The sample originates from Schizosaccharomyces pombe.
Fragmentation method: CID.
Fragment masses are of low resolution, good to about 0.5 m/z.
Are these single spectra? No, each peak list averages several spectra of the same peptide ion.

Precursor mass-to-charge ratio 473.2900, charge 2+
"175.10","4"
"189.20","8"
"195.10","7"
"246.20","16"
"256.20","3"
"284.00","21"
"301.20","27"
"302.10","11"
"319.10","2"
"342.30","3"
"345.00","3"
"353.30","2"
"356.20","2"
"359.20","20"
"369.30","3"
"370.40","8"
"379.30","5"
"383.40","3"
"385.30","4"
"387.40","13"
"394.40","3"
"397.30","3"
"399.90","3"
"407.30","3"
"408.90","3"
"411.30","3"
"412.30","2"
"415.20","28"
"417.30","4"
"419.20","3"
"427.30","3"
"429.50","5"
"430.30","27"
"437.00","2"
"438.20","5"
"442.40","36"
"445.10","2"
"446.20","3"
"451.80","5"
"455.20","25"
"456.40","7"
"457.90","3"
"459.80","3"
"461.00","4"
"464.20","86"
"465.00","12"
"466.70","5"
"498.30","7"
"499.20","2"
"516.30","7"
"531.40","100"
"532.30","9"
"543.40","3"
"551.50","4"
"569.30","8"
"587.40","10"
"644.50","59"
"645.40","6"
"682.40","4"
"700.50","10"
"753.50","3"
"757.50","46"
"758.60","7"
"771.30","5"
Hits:
1. TSLITALAR (near certain, 99%)
Chemical formula: C41H76N12O13
Calculated mass: 944.5655 Da
Explained intensity: 63%
Bond coverage: 7 of 8
Taxon: Schizosaccharomyces pombe
Residues the ladder does not order: T1-S2
Fragment assignments:
531.40,y5
464.20,precursor-H2O++
644.50,y6
757.50,y7
415.20,b4
430.30,y4
359.20,y3
246.20,y2
587.40,b6
700.50,b7
532.30,y5 M+1
189.20,b2
569.30,b6-H2O
758.60,y7 M+1
516.30,b5
498.30,b5-H2O
645.40,y6 M+1
682.40,b7-H2O
175.10,y1
397.30,b4-H2O
753.50,b8-H2O
499.20,b5-H2O M+1